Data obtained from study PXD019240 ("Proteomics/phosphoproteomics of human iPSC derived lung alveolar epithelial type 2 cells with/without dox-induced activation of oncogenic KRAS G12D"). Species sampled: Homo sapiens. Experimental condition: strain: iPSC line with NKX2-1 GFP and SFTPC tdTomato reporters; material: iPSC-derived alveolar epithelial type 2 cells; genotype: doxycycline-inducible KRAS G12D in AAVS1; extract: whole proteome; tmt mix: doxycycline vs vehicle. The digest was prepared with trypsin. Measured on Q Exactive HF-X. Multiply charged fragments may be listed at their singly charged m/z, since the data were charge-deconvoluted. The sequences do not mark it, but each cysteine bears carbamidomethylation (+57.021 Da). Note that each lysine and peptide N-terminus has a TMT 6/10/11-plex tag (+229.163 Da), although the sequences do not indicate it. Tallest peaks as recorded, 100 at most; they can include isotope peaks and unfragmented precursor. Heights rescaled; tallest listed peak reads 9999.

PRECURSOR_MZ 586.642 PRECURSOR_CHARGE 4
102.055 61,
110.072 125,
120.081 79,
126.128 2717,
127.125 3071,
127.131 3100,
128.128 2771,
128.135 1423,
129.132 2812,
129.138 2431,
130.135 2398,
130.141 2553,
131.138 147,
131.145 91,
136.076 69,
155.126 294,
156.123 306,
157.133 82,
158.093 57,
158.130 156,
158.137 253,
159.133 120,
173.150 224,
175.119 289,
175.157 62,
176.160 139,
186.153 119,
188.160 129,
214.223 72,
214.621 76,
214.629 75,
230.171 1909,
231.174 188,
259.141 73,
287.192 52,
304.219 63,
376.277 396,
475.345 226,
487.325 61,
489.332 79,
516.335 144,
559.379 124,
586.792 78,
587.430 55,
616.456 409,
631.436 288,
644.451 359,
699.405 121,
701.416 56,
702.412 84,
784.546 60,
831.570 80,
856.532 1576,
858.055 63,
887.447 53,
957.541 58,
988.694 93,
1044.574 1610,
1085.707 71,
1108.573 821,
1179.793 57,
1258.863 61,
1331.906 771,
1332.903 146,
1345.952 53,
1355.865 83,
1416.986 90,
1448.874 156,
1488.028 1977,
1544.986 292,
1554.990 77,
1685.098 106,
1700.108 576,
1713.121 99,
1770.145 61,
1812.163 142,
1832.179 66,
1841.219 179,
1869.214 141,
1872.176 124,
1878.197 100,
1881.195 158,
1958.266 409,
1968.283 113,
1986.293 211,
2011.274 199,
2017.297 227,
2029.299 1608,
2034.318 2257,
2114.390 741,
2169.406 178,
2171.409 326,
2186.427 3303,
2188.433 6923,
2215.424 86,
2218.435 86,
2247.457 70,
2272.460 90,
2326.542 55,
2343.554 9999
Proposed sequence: GKPDAAKKGVVK
Conf.: 0.90
Other possibilities: none in contention
PTMs: only the fixed ones
Chemical formula: C93[13C]20H196N21[15N]5O25
Explained intensity: 62%
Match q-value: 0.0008
Protein: High mobility group protein B1 (HMGB1, P09429)
Protein positions: 166-177
Residues whose order the peaks leave open: P3-D4
Annotated peaks: 126.128 [tag reporter], 127.125 [tag reporter], 127.131 [tag reporter], 128.128 [tag reporter], 128.135 [tag reporter], 129.132 [tag reporter], 129.138 [tag reporter], 130.135 [tag reporter], 130.141 [tag reporter], 131.138 [tag reporter], 131.145 [tag reporter], 230.171 [intact tag], 231.174 [intact tag isotope], 287.192 [b1], 376.277 [y1], 475.345 [y2], 616.456 [a2], 631.436 [y4], 644.451 [b2], 856.532 [b4], 988.694 [y5], 1345.952 [y6], 1355.865 [b7], 1416.986 [y7], 1488.028 [y8], 1700.108 [y10], 1713.121 [b8], 1770.145 [b9], 1841.219 [a10], 1869.214 [b10], 1968.283 [b11], 2343.554 [prec]